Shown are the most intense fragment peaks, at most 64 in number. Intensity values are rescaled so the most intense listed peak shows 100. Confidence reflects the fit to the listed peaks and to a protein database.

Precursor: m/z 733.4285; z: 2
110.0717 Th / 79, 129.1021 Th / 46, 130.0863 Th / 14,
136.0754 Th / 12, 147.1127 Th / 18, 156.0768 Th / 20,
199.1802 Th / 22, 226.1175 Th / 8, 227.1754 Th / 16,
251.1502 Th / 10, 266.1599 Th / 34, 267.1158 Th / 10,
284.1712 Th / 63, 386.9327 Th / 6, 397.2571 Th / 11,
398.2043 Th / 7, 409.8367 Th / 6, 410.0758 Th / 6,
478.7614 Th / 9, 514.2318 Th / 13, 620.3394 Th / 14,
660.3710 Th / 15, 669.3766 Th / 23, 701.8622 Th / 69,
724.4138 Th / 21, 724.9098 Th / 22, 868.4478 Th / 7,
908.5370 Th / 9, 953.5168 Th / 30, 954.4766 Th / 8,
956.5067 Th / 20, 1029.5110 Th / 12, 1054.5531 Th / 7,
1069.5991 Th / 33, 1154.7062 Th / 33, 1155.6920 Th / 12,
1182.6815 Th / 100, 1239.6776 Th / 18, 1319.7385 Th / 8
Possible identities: {"ILTTEGRNALIHK": "secure"}
Theoretical neutral mass: 1464.8413 Da | Precursor mass error: +0.8 ppm | Protein: ATP-dependent RNA helicase A (Dhx9, O70133) | Organism: Mus musculus | Precursor neutral mass: 1464.842 Da
Interpreted peaks:
147.1127  y1
284.1712  y2
397.2571  y3
908.5370  y8
1239.6776  y11
620.3394  y11^2
227.1754  b2
956.5067  b9
478.7614  b9^2
1069.5991  b10
1182.6815  b11
1319.7385  b12
660.3710  b12^2
129.1021  y1-H2O
130.0863  y1-NH3
266.1599  y2-H2O
868.4478  b8-NH3
199.1802  a2
724.4138  precursor-H2O^2
724.9098  precursor-NH3^2
251.1502  int(IH)
110.0717  imm(H)

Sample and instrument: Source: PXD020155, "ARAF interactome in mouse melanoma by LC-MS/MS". Sample organism: Mus musculus. The sample: strain: NRAS-mutated mouse melanoma cells; material: cultured melanoma cells; medium: HAM F-12 with 10% fetal bovine serum; extract: anti-ARAF immunoprecipitation, on-bead tryptic digest. Proteolysis: trypsin. Note that the data were acquired on Q Exactive HF-X with HCD fragmentation.